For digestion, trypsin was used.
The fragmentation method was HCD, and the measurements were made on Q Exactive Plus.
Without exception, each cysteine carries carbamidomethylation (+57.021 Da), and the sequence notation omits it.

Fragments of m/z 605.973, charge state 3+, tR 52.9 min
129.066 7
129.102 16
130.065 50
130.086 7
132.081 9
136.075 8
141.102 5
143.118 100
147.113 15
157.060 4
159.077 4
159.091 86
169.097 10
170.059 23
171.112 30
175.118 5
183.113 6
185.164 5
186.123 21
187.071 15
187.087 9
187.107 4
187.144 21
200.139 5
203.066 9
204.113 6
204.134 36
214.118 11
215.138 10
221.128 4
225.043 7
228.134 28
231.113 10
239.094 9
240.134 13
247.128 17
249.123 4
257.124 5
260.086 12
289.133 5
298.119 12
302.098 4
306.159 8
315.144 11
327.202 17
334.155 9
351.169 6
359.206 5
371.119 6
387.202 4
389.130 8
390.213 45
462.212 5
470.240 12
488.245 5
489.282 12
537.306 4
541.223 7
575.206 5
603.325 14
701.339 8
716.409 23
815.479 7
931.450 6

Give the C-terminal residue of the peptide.
Residue: lysine (K).

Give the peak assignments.
  147.113 y1+
  204.134 y2+
  390.213 y3+
  489.282 y4+
  603.325 y5+
  716.409 y6+
  815.479 y7+
  171.112 b2+
  129.102 y1-H2O+
  130.086 y1-NH3+
  186.123 y2-H2O+
  187.107 y2-NH3+
  240.134 b3-H2O+
  541.223 b6-H2O+
  143.118 a2+
  159.077 internal GE-CO
  187.071 internal GE
  200.139 internal QV-CO
  203.066 internal SD
  214.118 internal NV
  228.134 internal QV
  257.124 internal QQ
  260.086 internal SDG
  302.098 internal DGE
  315.144 internal WQ
  327.202 internal VLN
  389.130 internal SDGE
  159.091 W immonium

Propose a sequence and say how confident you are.
GLSDGEWQQVLNVWGK, 0.99